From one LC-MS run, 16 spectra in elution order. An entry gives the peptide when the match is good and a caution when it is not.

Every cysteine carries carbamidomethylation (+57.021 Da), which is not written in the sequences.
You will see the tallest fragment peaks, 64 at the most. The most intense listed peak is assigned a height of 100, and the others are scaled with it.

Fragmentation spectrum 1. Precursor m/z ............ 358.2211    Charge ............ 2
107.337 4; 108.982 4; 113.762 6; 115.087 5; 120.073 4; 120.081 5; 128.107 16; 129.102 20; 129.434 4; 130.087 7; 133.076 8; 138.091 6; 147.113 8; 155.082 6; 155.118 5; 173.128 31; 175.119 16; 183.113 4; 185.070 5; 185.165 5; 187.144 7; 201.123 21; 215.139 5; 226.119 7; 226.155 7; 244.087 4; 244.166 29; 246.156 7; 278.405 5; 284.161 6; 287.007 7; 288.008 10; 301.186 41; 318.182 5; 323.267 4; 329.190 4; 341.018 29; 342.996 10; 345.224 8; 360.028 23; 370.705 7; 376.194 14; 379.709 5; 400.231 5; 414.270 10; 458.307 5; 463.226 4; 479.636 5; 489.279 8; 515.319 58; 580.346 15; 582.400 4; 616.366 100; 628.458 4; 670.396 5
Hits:
* VTTLGPK (confidence 99%)
Elemental formula: C32H58N8O10 | Monoisotopic mass: 714.4276 Da | Species: Mycobacterium tuberculosis | Neutral mass: 714.428 Da
Peak assignments: y1-H2O (129.102) | y1-NH3 (130.087) | y1 (147.113) | int GP (155.082) | a2 (173.128) | b2-H2O (183.113) | int TL-CO (187.144) | b2 (201.123) | int TL (215.139) | y2-H2O (226.155) | y2 (244.166) | b3-H2O (284.161) | y3 (301.186) | y4 (414.270) | y5 (515.319) | y6 (616.366)

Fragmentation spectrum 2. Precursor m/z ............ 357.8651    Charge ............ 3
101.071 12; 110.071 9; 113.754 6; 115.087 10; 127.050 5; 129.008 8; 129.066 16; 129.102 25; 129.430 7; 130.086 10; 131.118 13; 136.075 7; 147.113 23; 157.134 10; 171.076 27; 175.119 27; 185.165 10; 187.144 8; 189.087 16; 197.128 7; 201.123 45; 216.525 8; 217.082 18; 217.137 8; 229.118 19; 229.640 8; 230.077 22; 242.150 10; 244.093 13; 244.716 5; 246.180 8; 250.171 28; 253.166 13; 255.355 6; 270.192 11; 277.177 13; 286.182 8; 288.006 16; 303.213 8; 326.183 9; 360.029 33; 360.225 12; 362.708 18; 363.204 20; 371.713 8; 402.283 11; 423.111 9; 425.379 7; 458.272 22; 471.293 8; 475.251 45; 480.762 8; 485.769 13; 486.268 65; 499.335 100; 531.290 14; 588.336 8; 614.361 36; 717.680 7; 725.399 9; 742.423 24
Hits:
* TDLQDPVKR (confidence 99%)
Elemental formula: C45H78N14O16 | Monoisotopic mass: 1070.5720 Da | Species: Mycobacterium tuberculosis | Neutral mass: 1070.573 Da
Peak assignments: imm(Q) (101.071) | y1 (175.119) | a2 (189.087) | b2 (217.082) | y4++ (250.171) | y2 (303.213) | y6-H2O++ (362.708) | y6-NH3++ (363.204) | y6++ (371.713) | y3 (402.283) | y8++ (485.769) | y4 (499.335) | y5 (614.361) | y6-NH3 (725.399) | y6 (742.423)
Probably mixed in: LRSEIDNVK, 3+, precursor 358.54. Ions: y1 (147.113) | y2 (246.180) | b2 (270.192) | y3 (360.225) | y4 (475.251) | b4 (486.268) | y5 (588.336)

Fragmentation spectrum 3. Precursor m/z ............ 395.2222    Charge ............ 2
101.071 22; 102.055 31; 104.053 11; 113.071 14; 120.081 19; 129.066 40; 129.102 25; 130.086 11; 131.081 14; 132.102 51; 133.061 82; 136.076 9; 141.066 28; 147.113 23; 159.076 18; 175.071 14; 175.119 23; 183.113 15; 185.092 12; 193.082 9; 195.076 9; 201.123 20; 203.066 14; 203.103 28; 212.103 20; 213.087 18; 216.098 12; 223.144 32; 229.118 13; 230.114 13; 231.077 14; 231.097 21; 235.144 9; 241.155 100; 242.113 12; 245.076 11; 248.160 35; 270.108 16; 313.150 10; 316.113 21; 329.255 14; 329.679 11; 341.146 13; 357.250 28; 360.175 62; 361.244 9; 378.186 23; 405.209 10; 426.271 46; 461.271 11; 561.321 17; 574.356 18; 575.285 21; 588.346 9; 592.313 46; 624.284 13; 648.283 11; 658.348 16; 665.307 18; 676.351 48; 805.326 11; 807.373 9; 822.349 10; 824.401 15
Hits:
* LDEAITK (confidence 90%)
Elemental formula: C34H60N8O13 | Monoisotopic mass: 788.4280 Da | Neutral mass: 788.430 Da
Peak assignments: imm(E) (102.055) | y1-H2O (129.102) | y1-NH3 (130.086) | y1 (147.113) | a2 (201.123) | b2 (229.118) | y2 (248.160) | y3 (361.244) | y5 (561.321) | y6 (676.351)

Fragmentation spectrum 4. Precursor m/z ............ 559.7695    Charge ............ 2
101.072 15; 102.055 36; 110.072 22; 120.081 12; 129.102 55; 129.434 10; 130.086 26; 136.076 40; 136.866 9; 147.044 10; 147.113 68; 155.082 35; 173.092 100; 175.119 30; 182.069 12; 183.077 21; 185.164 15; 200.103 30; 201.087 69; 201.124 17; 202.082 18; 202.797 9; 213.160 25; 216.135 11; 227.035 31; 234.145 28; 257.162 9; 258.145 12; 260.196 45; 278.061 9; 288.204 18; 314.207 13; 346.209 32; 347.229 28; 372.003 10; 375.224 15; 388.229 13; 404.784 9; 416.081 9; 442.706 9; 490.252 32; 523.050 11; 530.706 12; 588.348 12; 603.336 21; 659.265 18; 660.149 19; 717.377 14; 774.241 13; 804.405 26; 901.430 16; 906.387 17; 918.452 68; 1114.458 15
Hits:
* AENSNIDDIK (confidence 99%)
Elemental formula: C45H75N13O20 | Monoisotopic mass: 1117.5251 Da | Species: Mycobacterium tuberculosis | Neutral mass: 1117.524 Da
Peak assignments: imm(E) (102.055) | y1-H2O (129.102) | y1-NH3 (130.086) | y1 (147.113) | a2 (173.092) | b2-H2O (183.077) | b2 (201.087) | int NS (202.082) | y2 (260.196) | y3 (375.224) | y4 (490.252) | y5 (603.336) | y6 (717.377) | y7 (804.405) | y8-NH3 (901.430) | y8 (918.452)

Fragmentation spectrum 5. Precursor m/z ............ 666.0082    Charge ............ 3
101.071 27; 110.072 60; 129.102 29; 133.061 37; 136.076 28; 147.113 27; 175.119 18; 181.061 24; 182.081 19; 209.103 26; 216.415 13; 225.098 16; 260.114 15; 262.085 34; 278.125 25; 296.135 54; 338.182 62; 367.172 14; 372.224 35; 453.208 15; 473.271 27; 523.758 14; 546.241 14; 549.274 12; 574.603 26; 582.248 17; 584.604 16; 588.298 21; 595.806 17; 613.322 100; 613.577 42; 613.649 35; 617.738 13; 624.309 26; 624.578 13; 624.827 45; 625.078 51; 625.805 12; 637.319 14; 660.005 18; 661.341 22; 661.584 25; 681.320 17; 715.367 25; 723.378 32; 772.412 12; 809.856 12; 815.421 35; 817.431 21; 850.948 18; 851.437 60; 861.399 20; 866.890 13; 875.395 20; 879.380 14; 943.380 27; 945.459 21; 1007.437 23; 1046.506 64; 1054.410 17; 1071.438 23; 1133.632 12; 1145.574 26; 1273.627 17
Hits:
* ASHASLGVQVTNDKDTPGAK (confidence 99%)
Elemental formula: C83H138N26O31 | Monoisotopic mass: 1995.0021 Da | Neutral mass: 1995.003 Da
Peak assignments: imm(Q) (101.071) | imm(H) (110.072) | y1-H2O (129.102) | y1 (147.113) | b3-H2O (278.125) | b3 (296.135) | b4 (367.172) | y4 (372.224) | y5 (473.271) | y10++ (523.758) | b6-H2O (549.274) | y6 (588.298) | y18+++ (613.322) | b7 (624.309) | y12++ (637.319) | prec-H2O+++ (660.005) | y14++ (715.367) | b8 (723.378) | y16++ (815.421) | y17++ (850.948) | b9 (851.437) | y9 (945.459) | y10 (1046.506) | y11 (1145.574) | y12 (1273.627)
Probably mixed in: NM(ox)QDM(ox)VEDYR, 2+, precursor 666.76. Ions: y1 (175.119) | b2 (262.085) | y2 (338.182) | y3 (453.208) | y4 (582.248) | y5 (681.320) | y7 (943.380) | y8 (1071.438)

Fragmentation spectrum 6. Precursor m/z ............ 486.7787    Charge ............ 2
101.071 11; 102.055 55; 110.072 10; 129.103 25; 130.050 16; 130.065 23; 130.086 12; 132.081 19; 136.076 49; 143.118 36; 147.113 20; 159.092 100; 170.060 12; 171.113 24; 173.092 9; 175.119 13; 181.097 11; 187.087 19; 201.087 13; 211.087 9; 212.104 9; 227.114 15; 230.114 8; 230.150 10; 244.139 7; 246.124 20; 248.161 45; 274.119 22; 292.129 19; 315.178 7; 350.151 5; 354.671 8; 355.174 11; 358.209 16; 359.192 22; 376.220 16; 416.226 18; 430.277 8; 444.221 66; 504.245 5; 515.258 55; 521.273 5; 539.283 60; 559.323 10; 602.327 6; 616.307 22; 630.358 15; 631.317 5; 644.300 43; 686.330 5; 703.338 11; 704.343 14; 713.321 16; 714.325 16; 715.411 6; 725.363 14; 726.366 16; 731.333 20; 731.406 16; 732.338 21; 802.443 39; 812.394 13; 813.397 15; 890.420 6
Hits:
* AVATAEAIAR (confidence 90%)
Elemental formula: C41H73N13O14 | Monoisotopic mass: 971.5400 Da | Species: Mycobacterium tuberculosis | Neutral mass: 971.543 Da
Peak assignments: imm(E) (102.055) | a2 (143.118) | b2 (171.113) | y1 (175.119) | y4 (430.277) | y5 (559.323) | y6 (630.358) | y7 (731.406) | y8 (802.443)
Probably mixed in: SRAEAESWYQTK, 3+, precursor 485.90. Ions: y1 (147.113) | b2 (244.139) | y2 (248.161) | b3 (315.178) | y3 (376.220) | b4 (444.221) | b5 (515.258) | y4 (539.283) | b6 (644.300) | y5 (725.363) | b7 (731.333) | y6 (812.394)

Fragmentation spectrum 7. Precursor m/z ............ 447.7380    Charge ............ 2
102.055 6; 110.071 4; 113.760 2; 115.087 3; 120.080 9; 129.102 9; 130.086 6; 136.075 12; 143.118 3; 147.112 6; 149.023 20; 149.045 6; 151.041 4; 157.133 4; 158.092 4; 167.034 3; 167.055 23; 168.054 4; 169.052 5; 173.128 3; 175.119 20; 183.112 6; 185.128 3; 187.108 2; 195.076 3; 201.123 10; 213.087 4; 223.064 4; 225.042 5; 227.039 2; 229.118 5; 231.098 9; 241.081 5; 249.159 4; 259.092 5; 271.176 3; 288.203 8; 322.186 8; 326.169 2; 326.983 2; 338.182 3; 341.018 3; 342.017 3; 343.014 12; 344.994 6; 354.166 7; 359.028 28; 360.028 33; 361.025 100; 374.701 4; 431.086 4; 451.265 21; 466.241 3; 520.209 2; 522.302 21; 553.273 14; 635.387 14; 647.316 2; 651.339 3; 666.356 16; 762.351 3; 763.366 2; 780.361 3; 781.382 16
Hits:
* LDLSQYR (confidence 99%)
Elemental formula: C39H63N11O13 | Monoisotopic mass: 893.4607 Da | Species: Mycobacterium tuberculosis | Neutral mass: 893.461 Da
Peak assignments: imm(Y) (136.075) | y1-NH3 (158.092) | y1 (175.119) | a2 (201.123) | b2 (229.118) | y2 (338.182) | y3 (466.241) | y4 (553.273) | y5 (666.356) | y6-H2O (763.366) | y6 (781.382)

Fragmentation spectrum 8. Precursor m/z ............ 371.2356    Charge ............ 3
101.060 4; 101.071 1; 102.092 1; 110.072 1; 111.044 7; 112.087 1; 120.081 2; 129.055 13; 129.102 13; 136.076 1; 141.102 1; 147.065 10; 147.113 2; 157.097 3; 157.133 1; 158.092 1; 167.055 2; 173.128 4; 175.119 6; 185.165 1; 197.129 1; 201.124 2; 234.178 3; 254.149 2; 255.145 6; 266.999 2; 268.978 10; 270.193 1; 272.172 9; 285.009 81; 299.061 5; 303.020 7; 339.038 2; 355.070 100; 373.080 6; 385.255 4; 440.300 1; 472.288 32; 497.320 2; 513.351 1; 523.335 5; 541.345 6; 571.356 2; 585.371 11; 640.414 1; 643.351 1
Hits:
* KQKSVSIPPK (confidence 75%)
Neutral mass: 1110.685 Da
Peak assignments: imm(Q) (101.071) | b2-H2O++ (120.081) | y1-H2O (129.102) | y1 (147.113) | b3 (385.255) | b4 (472.288) | b5 (571.356)

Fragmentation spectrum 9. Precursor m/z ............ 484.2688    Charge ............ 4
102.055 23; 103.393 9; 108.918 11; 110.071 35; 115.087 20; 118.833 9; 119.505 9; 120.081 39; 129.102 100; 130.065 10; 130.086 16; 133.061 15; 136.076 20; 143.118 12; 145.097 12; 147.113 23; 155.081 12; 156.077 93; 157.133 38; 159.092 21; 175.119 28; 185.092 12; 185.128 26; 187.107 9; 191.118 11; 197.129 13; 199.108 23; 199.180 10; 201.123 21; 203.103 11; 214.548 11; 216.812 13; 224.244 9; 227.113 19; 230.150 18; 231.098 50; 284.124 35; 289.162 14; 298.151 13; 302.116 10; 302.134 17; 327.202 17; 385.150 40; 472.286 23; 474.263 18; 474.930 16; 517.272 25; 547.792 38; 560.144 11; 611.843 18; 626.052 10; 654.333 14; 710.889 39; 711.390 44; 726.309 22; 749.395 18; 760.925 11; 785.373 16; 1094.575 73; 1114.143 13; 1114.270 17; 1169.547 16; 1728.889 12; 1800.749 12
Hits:
* IATEVPTKPVIMHVEGGR (confidence 99%)
Elemental formula: C85H144N24O25S | Monoisotopic mass: 1933.0455 Da | Species: Mycobacterium tuberculosis | Neutral mass: 1933.046 Da
Peak assignments: imm(E) (102.055) | imm(H) (110.071) | a2 (157.133) | y1 (175.119) | b2 (185.128) | int ATE-H2O (284.124) | y3 (289.162) | int ATE (302.134) | int PTK (327.202) | y13+++ (474.263) | y5 (517.272) | y10++ (547.792) | y11++ (611.843) | y6 (654.333) | y13++ (710.889) | y13++ M+1 (711.390) | y7 (785.373) | y10 (1094.575)

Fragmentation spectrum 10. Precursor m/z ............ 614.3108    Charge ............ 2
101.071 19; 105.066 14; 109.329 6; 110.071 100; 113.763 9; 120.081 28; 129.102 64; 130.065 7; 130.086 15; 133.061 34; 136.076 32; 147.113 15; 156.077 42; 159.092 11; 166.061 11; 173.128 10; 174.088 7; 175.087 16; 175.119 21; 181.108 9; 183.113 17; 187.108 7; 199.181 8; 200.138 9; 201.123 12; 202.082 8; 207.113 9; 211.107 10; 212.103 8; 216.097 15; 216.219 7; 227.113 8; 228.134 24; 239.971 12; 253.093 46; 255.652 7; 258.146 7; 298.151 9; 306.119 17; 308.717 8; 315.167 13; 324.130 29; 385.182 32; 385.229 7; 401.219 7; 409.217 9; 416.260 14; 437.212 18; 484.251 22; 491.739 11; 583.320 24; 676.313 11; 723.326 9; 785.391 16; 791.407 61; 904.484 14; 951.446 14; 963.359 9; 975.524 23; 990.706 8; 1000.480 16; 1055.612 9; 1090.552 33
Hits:
* HDALPYDLAGR (confidence 99%)
Elemental formula: C54H82N16O17 | Monoisotopic mass: 1226.6044 Da | Species: Mycobacterium tuberculosis | Neutral mass: 1226.607 Da
Peak assignments: imm(H) (110.071) | imm(Y) (136.076) | y1 (175.119) | b2 (253.093) | b3-H2O (306.119) | b3 (324.130) | a4 (409.217) | y4 (416.260) | b4 (437.212) | y7 (791.407) | y8 (904.484) | y9 (975.524) | y10 (1090.552)

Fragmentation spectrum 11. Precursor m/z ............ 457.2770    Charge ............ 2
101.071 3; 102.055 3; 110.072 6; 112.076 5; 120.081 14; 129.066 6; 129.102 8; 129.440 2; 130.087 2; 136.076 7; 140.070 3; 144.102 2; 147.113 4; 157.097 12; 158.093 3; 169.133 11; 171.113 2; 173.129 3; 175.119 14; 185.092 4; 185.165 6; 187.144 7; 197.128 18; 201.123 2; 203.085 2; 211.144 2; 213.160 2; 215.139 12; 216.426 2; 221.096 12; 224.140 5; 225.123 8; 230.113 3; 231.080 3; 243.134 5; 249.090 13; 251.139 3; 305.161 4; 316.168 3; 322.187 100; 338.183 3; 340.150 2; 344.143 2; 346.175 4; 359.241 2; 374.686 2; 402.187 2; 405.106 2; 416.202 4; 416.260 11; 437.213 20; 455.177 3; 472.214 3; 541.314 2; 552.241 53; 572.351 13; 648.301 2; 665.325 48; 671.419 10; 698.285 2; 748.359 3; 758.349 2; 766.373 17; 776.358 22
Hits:
* ELVGVGLAR (confidence 90%)
Elemental formula: C40H72N12O12 | Monoisotopic mass: 912.5393 Da | Species: Mycobacterium tuberculosis | Neutral mass: 912.539 Da
Peak assignments: a1 (102.055) | y1-NH3 (158.093) | y1 (175.119) | a2 (215.139) | b2-H2O (225.123) | b2 (243.134) | y3 (359.241) | y4 (416.260) | y6 (572.351) | y7 (671.419)

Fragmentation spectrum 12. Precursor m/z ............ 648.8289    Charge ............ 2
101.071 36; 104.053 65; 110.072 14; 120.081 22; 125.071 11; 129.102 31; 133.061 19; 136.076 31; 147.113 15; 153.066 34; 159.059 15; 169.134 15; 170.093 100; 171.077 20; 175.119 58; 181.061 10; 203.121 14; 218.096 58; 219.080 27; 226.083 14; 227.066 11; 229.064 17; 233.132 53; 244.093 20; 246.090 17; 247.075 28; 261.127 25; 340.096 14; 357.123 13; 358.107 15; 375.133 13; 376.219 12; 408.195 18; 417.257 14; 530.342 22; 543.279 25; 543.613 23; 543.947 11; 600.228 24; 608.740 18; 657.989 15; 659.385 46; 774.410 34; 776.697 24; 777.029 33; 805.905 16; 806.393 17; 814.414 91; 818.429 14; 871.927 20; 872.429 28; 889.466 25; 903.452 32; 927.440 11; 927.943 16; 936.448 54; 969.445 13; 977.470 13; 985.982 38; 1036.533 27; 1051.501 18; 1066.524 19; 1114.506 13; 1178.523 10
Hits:
* M(ox)LFAEALETQK (confidence 99%)
Elemental formula: C57H93N13O19S | Monoisotopic mass: 1295.6431 Da | Species: Mycobacterium tuberculosis | Neutral mass: 1295.643 Da
Peak assignments: imm(Q) (101.071) | imm(M) (104.053) | imm(F) (120.081) | y1-H2O (129.102) | y1 (147.113) | a2 (233.132) | b2 (261.127) | y3 (376.219) | b3 (408.195) | y7 (818.429) | y8-NH3 (872.429) | y8 (889.466) | y9 (1036.533)

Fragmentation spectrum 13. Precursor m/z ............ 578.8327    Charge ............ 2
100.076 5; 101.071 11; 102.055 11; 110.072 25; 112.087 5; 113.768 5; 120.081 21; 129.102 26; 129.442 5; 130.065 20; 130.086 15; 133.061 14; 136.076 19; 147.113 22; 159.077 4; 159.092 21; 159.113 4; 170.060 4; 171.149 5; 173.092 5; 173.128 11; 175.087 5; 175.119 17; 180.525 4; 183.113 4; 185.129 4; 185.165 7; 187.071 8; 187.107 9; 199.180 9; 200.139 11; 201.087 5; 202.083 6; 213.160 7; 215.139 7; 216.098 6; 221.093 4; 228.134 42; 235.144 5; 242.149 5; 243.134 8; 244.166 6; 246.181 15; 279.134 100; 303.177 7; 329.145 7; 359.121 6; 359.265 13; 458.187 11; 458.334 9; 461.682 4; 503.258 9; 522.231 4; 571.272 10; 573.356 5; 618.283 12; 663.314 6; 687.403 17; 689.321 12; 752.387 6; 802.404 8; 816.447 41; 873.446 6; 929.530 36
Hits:
* GGILENDVIVK (confidence 99%)
Elemental formula: C51H89N13O17 | Monoisotopic mass: 1155.6499 Da | Species: Mycobacterium tuberculosis | Neutral mass: 1155.651 Da
Peak assignments: imm(E) (102.055) | y1-H2O (129.102) | y1-NH3 (130.086) | y1 (147.113) | a3 (200.139) | b3 (228.134) | y2 (246.181) | int NDV (329.145) | int END (359.121) | y3 (359.265) | int ENDV (458.187) | y4 (458.334) | y5 (573.356) | y6 (687.403) | y7 (816.447) | y8 (929.530)

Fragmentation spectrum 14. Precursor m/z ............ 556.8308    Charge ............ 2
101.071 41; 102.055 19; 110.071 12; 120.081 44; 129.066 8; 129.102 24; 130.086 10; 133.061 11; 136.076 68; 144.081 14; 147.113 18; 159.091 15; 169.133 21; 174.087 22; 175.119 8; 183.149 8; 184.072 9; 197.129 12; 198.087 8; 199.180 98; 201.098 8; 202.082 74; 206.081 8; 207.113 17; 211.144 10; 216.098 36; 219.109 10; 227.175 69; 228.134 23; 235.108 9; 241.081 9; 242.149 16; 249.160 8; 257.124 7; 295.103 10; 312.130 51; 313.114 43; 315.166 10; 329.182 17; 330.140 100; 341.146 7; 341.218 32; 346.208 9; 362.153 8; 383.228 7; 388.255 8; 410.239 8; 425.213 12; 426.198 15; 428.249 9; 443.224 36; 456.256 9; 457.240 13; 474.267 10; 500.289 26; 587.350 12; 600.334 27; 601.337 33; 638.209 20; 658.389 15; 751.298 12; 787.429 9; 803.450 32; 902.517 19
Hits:
* LPVDLVVTEK (confidence 90%)
Elemental formula: C51H89N11O16 | Monoisotopic mass: 1111.6489 Da | Species: Mycobacterium tuberculosis | Neutral mass: 1111.647 Da
Peak assignments: imm(E) (102.055) | y1-H2O (129.102) | y1-NH3 (130.086) | y1 (147.113) | a2 (183.149) | b2 (211.144) | y9++ (500.289) | y7 (803.450) | y8 (902.517)

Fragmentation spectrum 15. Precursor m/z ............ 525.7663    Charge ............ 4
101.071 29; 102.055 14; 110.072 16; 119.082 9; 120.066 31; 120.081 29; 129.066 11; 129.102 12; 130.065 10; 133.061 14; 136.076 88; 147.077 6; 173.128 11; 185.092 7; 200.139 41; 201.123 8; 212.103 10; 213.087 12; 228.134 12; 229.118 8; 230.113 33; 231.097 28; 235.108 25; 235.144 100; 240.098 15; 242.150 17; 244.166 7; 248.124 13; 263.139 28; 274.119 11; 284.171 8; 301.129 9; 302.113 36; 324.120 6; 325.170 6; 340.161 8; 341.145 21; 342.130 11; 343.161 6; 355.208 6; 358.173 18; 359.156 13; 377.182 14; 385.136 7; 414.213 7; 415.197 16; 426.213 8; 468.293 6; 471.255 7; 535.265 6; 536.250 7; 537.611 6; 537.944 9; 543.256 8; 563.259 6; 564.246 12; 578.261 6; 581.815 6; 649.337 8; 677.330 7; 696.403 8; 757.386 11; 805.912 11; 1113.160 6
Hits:
* NIDFPSYTSHELVEIAHK (confidence 99%)
Elemental formula: C95H142N24O30 | Monoisotopic mass: 2099.0324 Da | Species: Mycobacterium tuberculosis | Neutral mass: 2099.036 Da
Peak assignments: imm(E) (102.055) | imm(H) (110.072) | imm(F) (120.081) | y1-H2O (129.102) | imm(Y) (136.076) | a2 (200.139) | b2 (228.134) | y2 (284.171) | b3 (343.161) | y3 (355.208) | y4 (468.293) | y14+++ (537.611) | y14+++ M+1 (537.944) | y10++ (581.815) | y6 (696.403) | y13++ (757.386) | y14++ (805.912)

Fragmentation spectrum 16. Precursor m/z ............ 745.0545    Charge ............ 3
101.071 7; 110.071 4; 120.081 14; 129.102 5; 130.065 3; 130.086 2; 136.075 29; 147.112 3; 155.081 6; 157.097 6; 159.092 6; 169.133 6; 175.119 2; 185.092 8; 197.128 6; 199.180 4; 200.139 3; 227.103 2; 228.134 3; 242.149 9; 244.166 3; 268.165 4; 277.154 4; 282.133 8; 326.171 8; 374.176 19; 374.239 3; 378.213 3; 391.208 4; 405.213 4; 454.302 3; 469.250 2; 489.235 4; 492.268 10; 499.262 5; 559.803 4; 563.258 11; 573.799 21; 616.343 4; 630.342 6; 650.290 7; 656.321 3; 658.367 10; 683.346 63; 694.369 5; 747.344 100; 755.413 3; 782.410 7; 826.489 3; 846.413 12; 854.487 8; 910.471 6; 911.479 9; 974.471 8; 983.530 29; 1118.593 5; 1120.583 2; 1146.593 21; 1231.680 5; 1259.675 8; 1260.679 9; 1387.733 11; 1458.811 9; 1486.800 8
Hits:
* FSRPGLPVEYLQVPSPSM(ox)GR (confidence 99%)
Elemental formula: C100H157N27O29S | Monoisotopic mass: 2232.1361 Da | Neutral mass: 2232.142 Da
Peak assignments: imm(Q) (101.071) | imm(F) (120.081) | imm(Y) (136.075) | int PG (155.081) | int PS-CO (157.097) | int PV-CO (169.133) | y1 (175.119) | int PS (185.092) | int PV (197.128) | int QV-CO (200.139) | int QV (228.134) | int LQ (242.149) | int PGL (268.165) | int YL (277.154) | y5++ (282.133) | int PVE (326.171) | y7++ (374.176) | b7++ (378.213) | b3 (391.208) | int YLQ (405.213) | int PVEY (489.235) | b9++ (492.268) | y5-CH4SO (499.262) | y5 (563.258) | b10++ (573.799) | b11++ (630.342) | y6 (650.290) | b6 (658.367) | y7-CH4SO (683.346) | b12++ (694.369) | y7 (747.344) | b7 (755.413) | y8-CH4SO (782.410) | a8 (826.489) | y8 (846.413) | b8 (854.487) | y9-CH4SO (910.471) | y9 (974.471) | b9 (983.530) | a10 (1118.593) | b10 (1146.593) | a11 (1231.680) | b11 (1259.675) | b11 M+1 (1260.679) | b12 (1387.733) | a13 (1458.811) | b13 (1486.800)

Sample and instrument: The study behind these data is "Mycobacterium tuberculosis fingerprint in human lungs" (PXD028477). The study covers Homo sapiens and Mycobacterium tuberculosis H37Rv. Conditions of this sample: material: exhaled breath condensate; extract: total protein, trypsin digest. Digestion was done with trypsin. Acquired on Q Exactive HF-X.